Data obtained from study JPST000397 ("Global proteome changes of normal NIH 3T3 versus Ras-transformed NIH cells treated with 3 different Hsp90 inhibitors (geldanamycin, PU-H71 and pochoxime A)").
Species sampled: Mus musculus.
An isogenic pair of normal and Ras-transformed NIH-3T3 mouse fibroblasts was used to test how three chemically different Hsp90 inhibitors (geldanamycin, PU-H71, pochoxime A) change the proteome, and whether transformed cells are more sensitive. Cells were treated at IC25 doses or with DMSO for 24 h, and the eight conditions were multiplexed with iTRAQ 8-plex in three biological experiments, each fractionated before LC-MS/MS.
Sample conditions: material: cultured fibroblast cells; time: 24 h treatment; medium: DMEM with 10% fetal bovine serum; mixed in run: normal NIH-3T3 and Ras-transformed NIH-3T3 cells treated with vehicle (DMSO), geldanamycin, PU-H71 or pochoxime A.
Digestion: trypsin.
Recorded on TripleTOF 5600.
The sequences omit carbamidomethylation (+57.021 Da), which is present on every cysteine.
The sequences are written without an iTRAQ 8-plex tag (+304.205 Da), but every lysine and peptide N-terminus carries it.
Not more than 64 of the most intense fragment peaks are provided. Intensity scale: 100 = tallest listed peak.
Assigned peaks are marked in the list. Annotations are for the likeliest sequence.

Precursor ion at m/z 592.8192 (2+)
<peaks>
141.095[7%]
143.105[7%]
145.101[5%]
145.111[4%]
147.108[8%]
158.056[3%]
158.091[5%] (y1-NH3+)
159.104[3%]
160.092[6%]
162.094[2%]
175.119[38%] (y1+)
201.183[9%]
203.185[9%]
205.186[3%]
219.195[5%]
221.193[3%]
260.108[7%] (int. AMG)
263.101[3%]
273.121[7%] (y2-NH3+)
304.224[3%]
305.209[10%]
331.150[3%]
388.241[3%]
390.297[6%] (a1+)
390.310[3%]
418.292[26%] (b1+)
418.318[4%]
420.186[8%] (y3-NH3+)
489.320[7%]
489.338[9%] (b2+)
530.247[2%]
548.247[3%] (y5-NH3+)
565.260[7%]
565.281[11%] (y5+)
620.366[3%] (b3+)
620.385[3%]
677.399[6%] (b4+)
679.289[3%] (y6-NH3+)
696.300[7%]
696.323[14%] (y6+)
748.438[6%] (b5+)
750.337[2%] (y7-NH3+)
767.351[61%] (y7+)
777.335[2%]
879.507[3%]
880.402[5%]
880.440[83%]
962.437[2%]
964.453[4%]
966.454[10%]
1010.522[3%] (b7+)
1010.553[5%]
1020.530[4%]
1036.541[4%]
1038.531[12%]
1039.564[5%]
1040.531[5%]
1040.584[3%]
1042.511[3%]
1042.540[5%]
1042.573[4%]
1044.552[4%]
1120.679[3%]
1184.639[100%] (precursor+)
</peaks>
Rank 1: IAMGAFDR - secure, 99%
Modified residues: only the fixed ones
Formula: C45[13C]7H85N14[15N]O14S
Calculated monoisotopic mass: 1183.6326 Da
Precursor error: -7.4 ppm
Explained intensity: 52%
Bond coverage: 6 of 7
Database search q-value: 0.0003
Protein's organism: Mus musculus
Neutral mass: 1183.624 Da